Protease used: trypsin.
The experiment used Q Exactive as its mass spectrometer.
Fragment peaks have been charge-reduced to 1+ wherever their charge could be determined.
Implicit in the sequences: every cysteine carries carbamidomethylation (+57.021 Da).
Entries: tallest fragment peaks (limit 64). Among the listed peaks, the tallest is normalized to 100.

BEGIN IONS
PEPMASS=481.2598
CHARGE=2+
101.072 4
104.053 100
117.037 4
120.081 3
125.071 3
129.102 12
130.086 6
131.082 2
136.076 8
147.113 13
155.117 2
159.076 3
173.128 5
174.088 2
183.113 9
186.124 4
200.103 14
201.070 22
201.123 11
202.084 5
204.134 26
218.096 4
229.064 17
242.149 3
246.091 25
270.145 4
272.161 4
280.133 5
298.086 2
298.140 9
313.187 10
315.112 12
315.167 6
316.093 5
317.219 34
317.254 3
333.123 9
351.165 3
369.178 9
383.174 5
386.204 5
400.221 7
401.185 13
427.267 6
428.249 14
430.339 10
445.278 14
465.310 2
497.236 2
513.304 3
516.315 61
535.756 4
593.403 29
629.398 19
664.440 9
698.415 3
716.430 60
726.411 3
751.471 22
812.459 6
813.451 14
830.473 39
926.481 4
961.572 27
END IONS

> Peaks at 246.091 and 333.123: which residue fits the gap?
Subtraction gives 87.032, which matches the residue mass of serine (S) (87.032).

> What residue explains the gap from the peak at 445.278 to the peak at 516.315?
The distance between the peaks is 71.037, which fits the residue mass of alanine (A), 71.037.

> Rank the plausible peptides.
MNSLAQLGK (99%)

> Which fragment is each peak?
imm(Q) = 101.072, imm(M) = 104.053, y1-H2O = 129.102, y1-NH3 = 130.086, y1 = 147.113, int. SL-CO = 173.128, int. NS-CO = 174.088, int. SL-H2O = 183.113, y2-H2O = 186.124, int. AQ = 200.103, int. SL = 201.123, int. NS = 202.084, y2 = 204.134, a2 = 218.096, b2-NH3 = 229.064, int. QL = 242.149, b2 = 246.091, int. SLA = 272.161, int. LAQ = 313.187, b3-H2O = 315.112, int. NSL = 315.167, b3-NH3 = 316.093, y3 = 317.219, b3 = 333.123, int. NSLA = 386.204, int. SLAQ = 400.221, y4-H2O = 427.267, y4-NH3 = 428.249, y4 = 445.278, y5 = 516.315, y6 = 629.398, y7-H2O = 698.415, y7 = 716.430, y8-H2O = 812.459, y8-NH3 = 813.451, y8 = 830.473

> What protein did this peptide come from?
Fructose-bisphosphate aldolase, glycosomal (ALD, P07752), residues 344 to 352.

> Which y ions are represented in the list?
y1, y2, y3, y4, y5, y6, y7 and y8.

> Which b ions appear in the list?
b2 and b3.